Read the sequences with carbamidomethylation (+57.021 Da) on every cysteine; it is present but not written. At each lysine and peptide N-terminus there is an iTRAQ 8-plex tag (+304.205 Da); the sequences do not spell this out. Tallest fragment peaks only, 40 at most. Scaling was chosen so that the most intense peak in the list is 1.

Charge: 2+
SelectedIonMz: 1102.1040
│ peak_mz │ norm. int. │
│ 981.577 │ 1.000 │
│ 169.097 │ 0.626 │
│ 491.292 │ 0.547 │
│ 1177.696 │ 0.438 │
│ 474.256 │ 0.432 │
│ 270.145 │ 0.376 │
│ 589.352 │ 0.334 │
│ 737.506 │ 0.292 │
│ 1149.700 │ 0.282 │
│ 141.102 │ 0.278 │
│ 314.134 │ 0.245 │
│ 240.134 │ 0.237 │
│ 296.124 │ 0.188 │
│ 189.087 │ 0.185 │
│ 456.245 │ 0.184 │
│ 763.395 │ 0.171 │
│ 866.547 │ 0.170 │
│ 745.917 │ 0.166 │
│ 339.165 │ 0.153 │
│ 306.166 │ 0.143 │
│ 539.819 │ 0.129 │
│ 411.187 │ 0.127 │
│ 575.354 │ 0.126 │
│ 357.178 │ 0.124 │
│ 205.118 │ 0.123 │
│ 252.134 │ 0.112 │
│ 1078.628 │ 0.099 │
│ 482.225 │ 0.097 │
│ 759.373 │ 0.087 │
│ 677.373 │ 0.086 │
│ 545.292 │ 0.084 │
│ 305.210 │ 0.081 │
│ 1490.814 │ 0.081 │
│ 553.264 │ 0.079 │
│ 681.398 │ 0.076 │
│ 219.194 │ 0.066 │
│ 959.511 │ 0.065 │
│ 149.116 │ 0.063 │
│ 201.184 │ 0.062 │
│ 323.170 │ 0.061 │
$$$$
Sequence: KEDPVPSEPAAPATSV (confidence 0.99)
Calculated mass: 2202.1993 Da; Intensity explained: 61%; Bond coverage: 10 of 15; Source protein: Uncharacterized protein (PTTT1_LOCUS3640, A0A8J9X0G5); Protein positions: 147-162; Observed mass: 2202.193 Da; Order taken from the database: P6-E8, P9-A10, P12-A13, S15-V16
Fragment ions: [(205.118, "y2"), (306.166, "y3"), (474.256, "y5"), (545.292, "y6"), (737.506, "b1"), (866.547, "b2"), (981.577, "b3"), (1078.628, "b4"), (1177.696, "b5"), (1490.814, "b8"), (745.917, "b8++"), (456.245, "y5-H2O"), (1149.700, "a5"), (240.134, "int. PAA"), (252.134, "int. PAT-H2O"), (270.145, "int. PAT"), (296.124, "int. PSE-H2O"), (314.134, "int. PSE"), (357.178, "int. PATS"), (411.187, "int. PSEP"), (482.225, "int. PSEPA"), (305.210, "intact tag")]

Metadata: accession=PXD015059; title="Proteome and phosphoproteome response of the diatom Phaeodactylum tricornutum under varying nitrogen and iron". Organism: Phaeodactylum tricornutum. Recorded for this sample: material: cells. Digestion protease: trypsin. Spectrometer: LTQ Orbitrap Velos.